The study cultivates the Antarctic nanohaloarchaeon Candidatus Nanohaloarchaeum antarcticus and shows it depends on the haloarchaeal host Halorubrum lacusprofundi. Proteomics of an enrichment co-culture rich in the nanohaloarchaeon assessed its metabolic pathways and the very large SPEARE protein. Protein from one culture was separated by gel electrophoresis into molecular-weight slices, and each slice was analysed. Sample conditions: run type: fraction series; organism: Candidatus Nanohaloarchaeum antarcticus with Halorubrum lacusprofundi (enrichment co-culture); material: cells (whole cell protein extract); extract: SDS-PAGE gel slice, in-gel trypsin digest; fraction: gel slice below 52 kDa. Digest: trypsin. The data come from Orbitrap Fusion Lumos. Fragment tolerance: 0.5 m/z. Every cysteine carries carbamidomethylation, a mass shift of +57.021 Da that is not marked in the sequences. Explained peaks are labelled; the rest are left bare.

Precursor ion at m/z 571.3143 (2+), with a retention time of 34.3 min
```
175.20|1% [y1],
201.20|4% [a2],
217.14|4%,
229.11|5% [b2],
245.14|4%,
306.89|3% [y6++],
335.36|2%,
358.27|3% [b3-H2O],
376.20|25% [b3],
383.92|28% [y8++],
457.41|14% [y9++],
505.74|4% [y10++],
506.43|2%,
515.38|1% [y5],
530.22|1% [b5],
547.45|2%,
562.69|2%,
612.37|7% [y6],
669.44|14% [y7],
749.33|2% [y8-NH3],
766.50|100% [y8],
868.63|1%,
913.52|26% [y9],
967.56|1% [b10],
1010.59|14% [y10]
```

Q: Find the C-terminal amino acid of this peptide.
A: Arginine, symbol R.

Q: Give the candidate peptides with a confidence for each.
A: MPFPGPGLAVR
Match probability: 99%